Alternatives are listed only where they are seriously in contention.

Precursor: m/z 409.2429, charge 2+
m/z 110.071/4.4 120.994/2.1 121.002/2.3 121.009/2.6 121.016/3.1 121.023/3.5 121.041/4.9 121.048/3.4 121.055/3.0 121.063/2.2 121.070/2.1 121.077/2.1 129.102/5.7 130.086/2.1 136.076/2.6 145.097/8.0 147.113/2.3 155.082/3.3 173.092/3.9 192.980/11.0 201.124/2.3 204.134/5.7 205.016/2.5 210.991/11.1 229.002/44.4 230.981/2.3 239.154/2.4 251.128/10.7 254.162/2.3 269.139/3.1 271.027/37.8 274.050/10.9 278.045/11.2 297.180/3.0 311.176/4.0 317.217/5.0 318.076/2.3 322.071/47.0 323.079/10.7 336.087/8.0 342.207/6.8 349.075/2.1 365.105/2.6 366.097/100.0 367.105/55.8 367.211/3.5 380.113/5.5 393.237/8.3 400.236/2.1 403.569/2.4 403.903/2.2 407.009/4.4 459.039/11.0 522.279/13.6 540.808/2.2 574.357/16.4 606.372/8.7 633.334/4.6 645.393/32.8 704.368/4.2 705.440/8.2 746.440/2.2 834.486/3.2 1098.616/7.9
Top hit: TAASLGLGK (prob. 90%)
Theoretical neutral mass: 816.4705 Da | Mass error: +0.9 ppm | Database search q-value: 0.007 | Protein's organism: Homo sapiens | Precursor neutral mass: 816.471 Da | Order not shown by the fragments: T1-A2, S4-G6
Peak annotations:
129.102  y1-H2O
130.086  y1-NH3
145.097  a2
147.113  y1
155.082  b2-H2O
173.092  b2
204.134  y2
317.217  y3
400.236  precursor-H2O++
574.357  y6
645.393  y7

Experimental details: Organism(s): Homo sapiens. Sample details: material: primary tumor tissue (colon); clinical group: gastrointestinal stromal tumor; extract: HLA class I peptides (W6/32 immunoprecipitation). The workflow contained no protease digestion step. Instrument = Orbitrap Ascend.